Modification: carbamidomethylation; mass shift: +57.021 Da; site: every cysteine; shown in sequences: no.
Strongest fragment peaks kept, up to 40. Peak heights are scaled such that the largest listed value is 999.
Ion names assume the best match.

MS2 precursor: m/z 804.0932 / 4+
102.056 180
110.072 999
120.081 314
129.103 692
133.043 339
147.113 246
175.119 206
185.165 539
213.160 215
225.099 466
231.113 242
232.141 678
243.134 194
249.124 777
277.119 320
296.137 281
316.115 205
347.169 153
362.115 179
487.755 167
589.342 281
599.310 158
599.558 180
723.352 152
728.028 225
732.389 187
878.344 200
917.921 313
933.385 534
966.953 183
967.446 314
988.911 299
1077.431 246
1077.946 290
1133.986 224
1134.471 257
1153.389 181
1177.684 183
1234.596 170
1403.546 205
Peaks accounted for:
- 175.119: y1
- 232.141: y2
- 347.169: y3
- 878.344: y8
- 1153.389: y10
- 1403.546: y12
- 933.385: y16 2+
- 1077.431: y18 2+
- 1133.986: y19 2+
- 277.119: b2
- 988.911: y17-NH3 2+
- 102.056: a1
- 249.124: a2
- 243.134: int. LE
- 110.072: imm. H
- 120.081: imm. F
- 133.043: imm. C(cam)
Peptide call: EFLENNAELCQPDHIHICDGSEEEN[Deamidated]GR
Certainty: probable, 90%
Mods: deamidation on N25 | Molecular formula: C131H197N39O52S2 | Calculated mass: 3212.3411 Da | Precursor mass error: +0.8 ppm | Matched intensity: 50% | Source protein: Phosphoenolpyruvate carboxykinase, cytosolic [GTP] (PCK1, P35558) | Taxon: Homo sapiens | Observed mass: 3212.344 Da | Residues the ladder does not order: E1-F2, L3-E8, C10-Q11, P12-I15, H16-I17, C18-D19, G20-E24

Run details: Sample origin: Homo sapiens. Conditions of this sample: material: liver tissue; method: LC-MS/MS, Q Exactive HF. Proteolysis was carried out with trypsin. For these spectra the fragmentation method was HCD.